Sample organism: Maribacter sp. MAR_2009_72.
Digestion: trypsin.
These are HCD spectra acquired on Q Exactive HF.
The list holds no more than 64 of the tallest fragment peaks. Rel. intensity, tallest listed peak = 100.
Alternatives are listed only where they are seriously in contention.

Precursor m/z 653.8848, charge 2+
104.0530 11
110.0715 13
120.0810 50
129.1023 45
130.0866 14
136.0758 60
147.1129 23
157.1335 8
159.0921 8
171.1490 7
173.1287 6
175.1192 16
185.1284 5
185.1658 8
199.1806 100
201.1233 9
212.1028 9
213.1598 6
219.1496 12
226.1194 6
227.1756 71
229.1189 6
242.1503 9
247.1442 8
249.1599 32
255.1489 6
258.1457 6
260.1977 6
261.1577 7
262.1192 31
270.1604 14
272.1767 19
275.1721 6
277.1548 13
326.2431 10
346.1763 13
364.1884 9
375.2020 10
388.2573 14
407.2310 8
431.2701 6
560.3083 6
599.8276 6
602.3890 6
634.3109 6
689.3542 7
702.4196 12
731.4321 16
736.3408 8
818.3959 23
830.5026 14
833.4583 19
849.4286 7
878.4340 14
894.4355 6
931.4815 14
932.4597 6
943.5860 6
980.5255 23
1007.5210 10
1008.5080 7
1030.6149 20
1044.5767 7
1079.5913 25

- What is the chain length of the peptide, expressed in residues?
  Length: 12 residues.

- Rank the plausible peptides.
  LYSLVEASALIK
Match confidence: confident

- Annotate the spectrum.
  129.1023 [y1-18]; 130.0866 [y1-17]; 136.0758 [imm(Y)]; 147.1129 [y1]; 249.1599 [a2]; 260.1977 [y2]; 277.1548 [b2]; 346.1763 [b3-18]; 364.1884 [b3]; 602.3890 [y6]; 731.4321 [y7]; 830.5026 [y8]; 943.5860 [y9]; 1030.6149 [y10]

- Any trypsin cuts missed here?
  Missed cleavages: none.